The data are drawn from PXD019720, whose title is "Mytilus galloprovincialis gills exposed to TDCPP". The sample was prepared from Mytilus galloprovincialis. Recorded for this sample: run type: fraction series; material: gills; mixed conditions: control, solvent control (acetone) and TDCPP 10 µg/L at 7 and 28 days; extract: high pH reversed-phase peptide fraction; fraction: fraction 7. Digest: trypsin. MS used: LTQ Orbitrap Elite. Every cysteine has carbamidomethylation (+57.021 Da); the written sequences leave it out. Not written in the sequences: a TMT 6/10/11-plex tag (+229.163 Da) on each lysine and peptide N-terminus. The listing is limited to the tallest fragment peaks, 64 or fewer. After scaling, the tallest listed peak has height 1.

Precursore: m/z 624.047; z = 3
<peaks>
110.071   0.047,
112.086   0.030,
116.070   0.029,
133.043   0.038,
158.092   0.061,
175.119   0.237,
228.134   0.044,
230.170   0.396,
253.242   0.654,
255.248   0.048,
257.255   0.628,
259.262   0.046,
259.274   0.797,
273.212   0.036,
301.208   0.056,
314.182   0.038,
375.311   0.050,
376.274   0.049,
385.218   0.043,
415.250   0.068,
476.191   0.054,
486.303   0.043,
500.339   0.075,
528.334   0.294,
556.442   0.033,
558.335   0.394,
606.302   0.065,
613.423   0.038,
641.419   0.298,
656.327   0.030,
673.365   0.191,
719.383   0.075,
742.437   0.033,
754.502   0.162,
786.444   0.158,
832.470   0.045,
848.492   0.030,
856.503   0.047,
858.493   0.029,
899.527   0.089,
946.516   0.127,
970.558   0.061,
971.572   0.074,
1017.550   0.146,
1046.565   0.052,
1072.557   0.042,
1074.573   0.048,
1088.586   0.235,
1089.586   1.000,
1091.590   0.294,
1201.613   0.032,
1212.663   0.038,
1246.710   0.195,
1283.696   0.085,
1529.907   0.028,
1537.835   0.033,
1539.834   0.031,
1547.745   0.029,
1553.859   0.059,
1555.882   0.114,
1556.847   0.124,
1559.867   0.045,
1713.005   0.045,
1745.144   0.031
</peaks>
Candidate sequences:
1. KANQALIN(+0.98)GVAGVR, near certain
Modifications: deamidation on N8
Molecular formula: C76[13C]8H146N22[15N]2O23
Explained intensity: 24%
Backbone bonds with an ion: 8 of 13
Observed mass: 1869.119 Da
Marked peaks:
Imm-R-NH3: 112.086
y1-NH3: 158.092
y1: 175.119
intact tag: 230.170
y3-NH3: 314.182
y4-NH3: 385.218
b5^2: 486.303
y6: 558.335
y7-NH3: 656.327
y7: 673.365
b3-H2O: 754.502
y8: 786.444
y9: 899.527
y10: 970.558
y12: 1212.663
y13: 1283.696